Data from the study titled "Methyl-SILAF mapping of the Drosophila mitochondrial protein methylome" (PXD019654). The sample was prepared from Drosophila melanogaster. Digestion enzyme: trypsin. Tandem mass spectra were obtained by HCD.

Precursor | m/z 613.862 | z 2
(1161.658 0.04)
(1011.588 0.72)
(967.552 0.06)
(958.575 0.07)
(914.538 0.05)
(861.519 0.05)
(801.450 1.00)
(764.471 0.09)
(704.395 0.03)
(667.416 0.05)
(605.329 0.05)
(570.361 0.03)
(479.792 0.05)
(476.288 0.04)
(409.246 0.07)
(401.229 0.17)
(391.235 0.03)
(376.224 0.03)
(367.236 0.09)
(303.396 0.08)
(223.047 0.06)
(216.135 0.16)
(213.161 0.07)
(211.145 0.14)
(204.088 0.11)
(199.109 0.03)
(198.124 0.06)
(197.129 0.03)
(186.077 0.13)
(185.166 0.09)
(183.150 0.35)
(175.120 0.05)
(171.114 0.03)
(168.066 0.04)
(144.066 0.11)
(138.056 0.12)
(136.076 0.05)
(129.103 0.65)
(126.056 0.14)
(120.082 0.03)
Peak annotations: y1 (175.120), y4 (476.288), y5 (605.329), y6 (704.395), y7 (801.450), y7^2+ (401.229), y8 (914.538), y9 (1011.588), b2 (216.135), b7^2+ (376.224), b2-H2O (198.124), b2-NH3 (199.109), b4-NH3 (409.246), internal-PI-CO (183.150), internal-PV (197.129), internal-PI (211.145)
Best hit: SKPIPVETSIR, probability 98%
Modifications: none
Chemical formula: C54H95N15O17
Calculated monoisotopic mass: 1225.7030 Da
Share of listed intensity explained: 57%
Bonds covered: 7 of 10
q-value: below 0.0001
Neutral mass: 1225.709 Da
Stretches of unproven order: S1-K2, T8-I10